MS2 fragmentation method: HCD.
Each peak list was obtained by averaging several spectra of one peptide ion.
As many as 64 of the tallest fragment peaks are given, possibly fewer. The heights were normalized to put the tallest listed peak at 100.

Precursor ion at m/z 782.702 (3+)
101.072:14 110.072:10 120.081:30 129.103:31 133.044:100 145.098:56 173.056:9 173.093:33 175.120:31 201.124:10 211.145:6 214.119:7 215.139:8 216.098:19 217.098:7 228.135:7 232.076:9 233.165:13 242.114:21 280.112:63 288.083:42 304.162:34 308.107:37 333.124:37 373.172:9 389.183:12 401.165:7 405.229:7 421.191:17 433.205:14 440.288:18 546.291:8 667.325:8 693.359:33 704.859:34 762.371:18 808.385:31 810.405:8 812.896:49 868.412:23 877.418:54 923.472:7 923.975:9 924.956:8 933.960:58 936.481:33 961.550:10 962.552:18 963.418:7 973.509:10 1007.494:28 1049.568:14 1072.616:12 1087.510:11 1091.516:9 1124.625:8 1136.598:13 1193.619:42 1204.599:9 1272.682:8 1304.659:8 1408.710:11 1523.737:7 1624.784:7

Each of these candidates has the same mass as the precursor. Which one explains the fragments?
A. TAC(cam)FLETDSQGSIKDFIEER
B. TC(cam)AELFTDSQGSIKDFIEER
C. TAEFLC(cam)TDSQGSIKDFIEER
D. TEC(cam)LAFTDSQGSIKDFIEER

Option A. The number of matched b and y ions is 22 for A, 19 for B, 19 for C and 17 for D.

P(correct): 0.99
Marked peaks: y1 175.120, y2 304.162, y3 433.205, y4 546.291, y5 693.359, y6 808.385, y7 936.481, y8 1049.568, y9 1136.598, y10 1193.619, y12 1408.710, y12^2 704.859, y13 1523.737, y13^2 762.371, y14 1624.784, y14^2 812.896, y15^2 877.418, y16^2 933.960, y17^2 1007.494, y18^2 1087.510, b2 173.093, b3 333.124, y11-NH3 1304.659, y15-H2O^2 868.412, y16-H2O^2 924.956, a2 145.098, int SI 201.124, int SQ 216.098, int AC(cam) 232.076, int C(cam)F-CO 280.112, int C(cam)F 308.107, int C(cam)FL 421.191, immonium Q 101.072, immonium F 120.081, immonium C(cam) 133.044, int SQ+i 217.098